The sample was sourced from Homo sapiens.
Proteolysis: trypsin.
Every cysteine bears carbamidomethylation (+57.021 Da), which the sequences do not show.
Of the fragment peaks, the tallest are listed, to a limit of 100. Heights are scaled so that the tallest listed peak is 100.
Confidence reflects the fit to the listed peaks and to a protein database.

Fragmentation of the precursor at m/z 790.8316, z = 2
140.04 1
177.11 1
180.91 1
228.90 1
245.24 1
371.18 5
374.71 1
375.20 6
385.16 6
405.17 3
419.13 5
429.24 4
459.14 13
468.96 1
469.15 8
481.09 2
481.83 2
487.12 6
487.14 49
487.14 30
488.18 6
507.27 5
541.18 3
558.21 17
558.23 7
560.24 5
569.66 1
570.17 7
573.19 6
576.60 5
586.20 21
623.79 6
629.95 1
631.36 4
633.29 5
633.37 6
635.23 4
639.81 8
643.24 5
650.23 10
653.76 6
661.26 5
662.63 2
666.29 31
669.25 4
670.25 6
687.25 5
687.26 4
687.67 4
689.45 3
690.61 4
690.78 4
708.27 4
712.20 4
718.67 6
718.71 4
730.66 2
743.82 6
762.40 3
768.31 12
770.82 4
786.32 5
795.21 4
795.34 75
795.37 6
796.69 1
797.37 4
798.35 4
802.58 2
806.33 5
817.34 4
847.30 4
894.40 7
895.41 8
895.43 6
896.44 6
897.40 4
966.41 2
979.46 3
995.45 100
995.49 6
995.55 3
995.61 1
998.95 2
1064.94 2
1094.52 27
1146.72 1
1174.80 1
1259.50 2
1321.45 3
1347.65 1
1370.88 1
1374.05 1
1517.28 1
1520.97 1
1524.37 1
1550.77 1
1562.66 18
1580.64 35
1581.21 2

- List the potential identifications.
  1. Y(+79.97)GWVTVECDMLK (confidence 99%)

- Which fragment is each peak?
  y5 = 666.29, y6 +E = 795.34, y7 +V = 894.40, y8 +T = 995.45, y9 +V = 1094.52, b3 +Y(+79.97)GW = 487.14, b4 +V = 586.20, b6 +TV = 786.32, b10 = 1321.45, b6-18 = 768.31, a3 = 459.14, a4 = 558.21, precursor = 1580.64, VTVE internal = 429.24

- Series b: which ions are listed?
  b3, b4, b6 and b10.

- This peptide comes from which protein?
  Zinc finger C3HC-type protein 1 (ZC3HC1, Q86WB0), residues 105 to 116.